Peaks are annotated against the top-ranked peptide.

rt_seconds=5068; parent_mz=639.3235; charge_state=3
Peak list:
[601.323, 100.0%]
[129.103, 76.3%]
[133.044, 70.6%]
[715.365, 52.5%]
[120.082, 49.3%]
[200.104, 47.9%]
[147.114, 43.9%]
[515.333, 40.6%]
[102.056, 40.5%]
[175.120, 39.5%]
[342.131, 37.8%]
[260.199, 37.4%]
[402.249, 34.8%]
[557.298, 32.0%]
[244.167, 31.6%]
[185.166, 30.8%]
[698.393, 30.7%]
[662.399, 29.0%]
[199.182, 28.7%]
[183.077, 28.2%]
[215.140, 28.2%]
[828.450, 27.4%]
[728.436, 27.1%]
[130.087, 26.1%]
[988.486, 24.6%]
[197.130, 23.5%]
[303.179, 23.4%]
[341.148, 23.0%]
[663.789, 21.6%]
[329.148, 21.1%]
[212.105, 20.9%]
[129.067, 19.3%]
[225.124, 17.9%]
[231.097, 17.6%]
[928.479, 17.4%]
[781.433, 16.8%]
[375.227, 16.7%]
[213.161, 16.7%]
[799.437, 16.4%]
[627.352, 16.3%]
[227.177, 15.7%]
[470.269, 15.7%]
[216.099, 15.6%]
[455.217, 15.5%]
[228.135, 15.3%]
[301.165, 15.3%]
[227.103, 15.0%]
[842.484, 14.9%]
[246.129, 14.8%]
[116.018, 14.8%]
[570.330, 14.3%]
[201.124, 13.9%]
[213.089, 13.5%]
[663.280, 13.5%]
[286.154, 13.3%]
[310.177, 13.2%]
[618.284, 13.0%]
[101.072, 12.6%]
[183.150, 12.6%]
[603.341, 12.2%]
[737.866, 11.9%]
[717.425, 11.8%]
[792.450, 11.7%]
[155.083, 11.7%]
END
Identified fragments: 147.114 is y1 +K, 260.199 is y2 +L, 375.227 is y3 +D, 601.323 is y5 +PQ(+0.98), 301.165 is y5^2, 715.365 is y6 +N, 828.450 is y7 +L, 988.486 is y8 +C(+57.02), 570.330 is b5, 627.352 is b6 +G, 698.393 is b7 +A, 799.437 is b8 +T, 928.479 is b9 +E, 129.103 is y1-H2O, 130.087 is y1-NH3, 781.433 is b8-H2O, 329.148 is internal AQE, 341.148 is internal NPQ(+0.98), 342.131 is internal PQ(+0.98)D, 455.217 is internal PQ(+0.98)DL, 101.072 is imm(Q), 102.056 is imm(E), 133.044 is imm(C(cam))
Assignment: KAQELGATEC(+57.02)LNPQ(+0.98)DLK
Confidence in the match: very strong, 99%
Modified residues: carbamidomethylation on C10 and deamidation on Q14; Molecular formula: C80H134N22O30S; Calculated monoisotopic mass: 1914.9357 Da; Bond coverage: 11 of 16; Order not shown by the fragments: K1-L5, P13-Q14

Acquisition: Organism(s): Homo sapiens. Sample conditions: method: Q Exactive, LC-MS/MS. The enzyme used for digestion was trypsin. Fragmented by HCD.